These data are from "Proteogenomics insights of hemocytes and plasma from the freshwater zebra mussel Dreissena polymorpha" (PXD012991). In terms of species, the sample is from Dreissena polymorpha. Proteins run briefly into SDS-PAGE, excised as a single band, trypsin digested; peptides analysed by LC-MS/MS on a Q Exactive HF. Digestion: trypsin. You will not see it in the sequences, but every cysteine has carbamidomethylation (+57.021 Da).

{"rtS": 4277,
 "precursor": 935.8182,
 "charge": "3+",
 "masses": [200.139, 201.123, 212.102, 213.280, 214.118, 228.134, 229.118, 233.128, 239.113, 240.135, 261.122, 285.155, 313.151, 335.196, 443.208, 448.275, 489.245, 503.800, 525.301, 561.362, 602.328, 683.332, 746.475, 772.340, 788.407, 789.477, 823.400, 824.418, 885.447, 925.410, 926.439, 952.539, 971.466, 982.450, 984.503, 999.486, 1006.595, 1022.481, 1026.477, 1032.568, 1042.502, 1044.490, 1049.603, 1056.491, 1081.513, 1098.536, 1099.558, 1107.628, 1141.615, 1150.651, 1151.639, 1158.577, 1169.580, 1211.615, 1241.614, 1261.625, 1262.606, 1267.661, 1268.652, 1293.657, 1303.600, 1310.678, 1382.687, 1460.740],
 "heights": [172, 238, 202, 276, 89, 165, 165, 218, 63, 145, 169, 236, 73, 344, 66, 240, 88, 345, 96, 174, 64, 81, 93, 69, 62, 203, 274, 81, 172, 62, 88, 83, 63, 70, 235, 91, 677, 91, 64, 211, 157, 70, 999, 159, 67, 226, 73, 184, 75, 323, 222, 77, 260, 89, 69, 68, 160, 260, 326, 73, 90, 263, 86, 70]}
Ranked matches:
* GLNPNTTDKDLVNLCTPYGK(carb)IISTK (confidence 0.90)
Modified residues: carbamylation on K20; Precursor mass error: -1.8 ppm; Explained intensity: 40%; Backbone bonds with an ion: 13 of 24; Protein: RRM domain-containing protein (DPMN_063662, A0A9D4CAY4); Position in protein: 46-70; Organism: Dreissena polymorpha
What each peak is: 335.196 y3; 448.275 y4; 561.362 y5; 789.477 y7; 952.539 y8; 1049.603 y9; 525.301 y9++; 1150.651 y10; 1310.678 y11; 285.155 b3; 1056.491 b10; 1169.580 b11; 1268.652 b12; 1382.687 b13; 1032.568 y9-NH3; 1293.657 y11-NH3; 683.332 b13-NH3++; 313.151 int(PNT); 489.245 int(PYGK(carb)); 602.328 int(PYGK(carb)I)